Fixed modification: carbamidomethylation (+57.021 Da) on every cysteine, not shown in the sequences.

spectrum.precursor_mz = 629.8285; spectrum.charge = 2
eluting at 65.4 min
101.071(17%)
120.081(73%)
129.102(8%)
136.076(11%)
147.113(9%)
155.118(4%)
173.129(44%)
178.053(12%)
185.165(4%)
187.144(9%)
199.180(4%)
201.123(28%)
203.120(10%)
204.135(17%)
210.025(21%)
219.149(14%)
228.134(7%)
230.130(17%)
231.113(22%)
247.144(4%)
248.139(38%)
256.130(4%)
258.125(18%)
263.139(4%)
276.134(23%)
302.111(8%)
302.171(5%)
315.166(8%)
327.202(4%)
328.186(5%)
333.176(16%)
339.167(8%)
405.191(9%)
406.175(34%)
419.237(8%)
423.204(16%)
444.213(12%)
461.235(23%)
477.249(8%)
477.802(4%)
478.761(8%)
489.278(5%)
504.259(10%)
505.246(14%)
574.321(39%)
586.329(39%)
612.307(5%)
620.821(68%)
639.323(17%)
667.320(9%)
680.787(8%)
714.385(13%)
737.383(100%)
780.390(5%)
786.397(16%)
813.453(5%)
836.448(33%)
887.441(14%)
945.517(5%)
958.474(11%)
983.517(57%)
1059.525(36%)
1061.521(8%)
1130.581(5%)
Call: QFFVYLQEGK
Confidence in the match: 99%
Could also be: nothing close
PTMs: none; Molecular formula: C61H87N13O16; Calculated monoisotopic mass: 1257.6394 Da; Precursor mass error: +2.4 ppm; Share of listed intensity explained: 62%; Bonds covered: 9 of 9; Protein: Phosphatidylethanolamine-binding protein 4 (PEBP4, Q96S96); Location: 151-160; Organism: Homo sapiens; Observed mass: 1257.642 Da; Cleavage: one end was not made by the enzyme; Order not shown by the fragments: none
Labelled peaks:
m/z 101.071: a1
m/z 120.081: F immonium
m/z 129.102: y1-H2O
m/z 136.076: Y immonium
m/z 147.113: y1
m/z 204.135: y2
m/z 219.149: FV-CO internal
m/z 247.144: FV internal
m/z 248.139: a2
m/z 258.125: b2-H2O
m/z 263.139: VY internal
m/z 276.134: b2
m/z 315.166: y3-H2O
m/z 333.176: y3
m/z 405.191: b3-H2O
m/z 406.175: b3-NH3
m/z 423.204: b3
m/z 444.213: y4-NH3
m/z 461.235: y4
m/z 504.259: b4-H2O
m/z 505.246: b4-NH3
m/z 574.321: y5
m/z 620.821: precursor-H2O^2+
m/z 667.320: b5-H2O
m/z 737.383: y6
m/z 836.448: y7
m/z 983.517: y8
m/z 1130.581: y9

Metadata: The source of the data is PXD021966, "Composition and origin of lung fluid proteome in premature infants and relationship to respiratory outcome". Sample from Homo sapiens. Global proteomics of tracheal aspirate and plasma from intubated extremely premature infants with lung injury, to find the composition and origin of lung fluid proteins and candidate biomarkers of later respiratory outcome. This deposit contains tracheal aspirate and plasma runs from different infants. Conditions of this sample: material: tracheal aspirate; clinical group: intubated premature infant with lung injury. Cleaved with trypsin. MS/MS on Q Exactive, fragmentation by HCD.